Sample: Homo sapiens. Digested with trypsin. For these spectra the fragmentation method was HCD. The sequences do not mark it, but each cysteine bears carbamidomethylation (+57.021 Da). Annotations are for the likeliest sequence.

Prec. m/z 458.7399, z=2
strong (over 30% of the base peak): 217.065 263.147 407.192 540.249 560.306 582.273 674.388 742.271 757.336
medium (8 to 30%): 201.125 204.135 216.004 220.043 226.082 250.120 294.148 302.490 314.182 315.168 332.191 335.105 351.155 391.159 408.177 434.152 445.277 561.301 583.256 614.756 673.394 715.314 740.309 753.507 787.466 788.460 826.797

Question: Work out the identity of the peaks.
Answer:
ion	m/z
y(2) +GK	204.14
y(3) +Q	332.19
y(4) +I	445.28
y(5) +D	560.31
y(6) +I	673.39
y(3)-H2O	314.18
y(3)-NH3	315.17
b(2)-H2O	226.08

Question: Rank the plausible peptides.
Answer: ENIDIQGK 0.99

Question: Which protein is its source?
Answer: Collagen alpha-1(XXII) chain (COL22A1, Q8NFW1), residues 394 to 401.